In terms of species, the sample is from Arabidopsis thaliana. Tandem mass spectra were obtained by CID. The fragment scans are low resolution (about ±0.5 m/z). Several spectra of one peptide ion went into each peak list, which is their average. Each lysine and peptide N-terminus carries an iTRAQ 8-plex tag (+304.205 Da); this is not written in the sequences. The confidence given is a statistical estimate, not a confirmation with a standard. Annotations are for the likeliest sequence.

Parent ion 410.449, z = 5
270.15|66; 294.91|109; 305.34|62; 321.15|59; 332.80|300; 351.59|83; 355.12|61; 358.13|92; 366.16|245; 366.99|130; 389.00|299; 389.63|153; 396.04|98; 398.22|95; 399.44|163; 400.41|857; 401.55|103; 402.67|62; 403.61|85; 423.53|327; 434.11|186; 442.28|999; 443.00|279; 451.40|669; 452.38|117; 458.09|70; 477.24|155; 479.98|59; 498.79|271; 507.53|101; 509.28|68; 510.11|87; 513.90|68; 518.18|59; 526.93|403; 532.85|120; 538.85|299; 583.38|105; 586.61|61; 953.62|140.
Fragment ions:
451.40 y1 +K
442.28 y2^2+ +K
458.09 y6^3+
953.62 b6
526.93 b7^2+ +V
583.38 b8^2+ +I
477.24 b6^2+ or y7^3+
452.38 y1 M+1
First choice: EEGGFEVIKK [0.99]
Formula: C72[13C]21H154N21[15N]3O26
Theoretical neutral mass: 2047.2082 Da
Backbone bonds with an ion: 5 of 9
Protein's organism: Arabidopsis thaliana
Order not shown by the fragments: E1-G4, F5-E6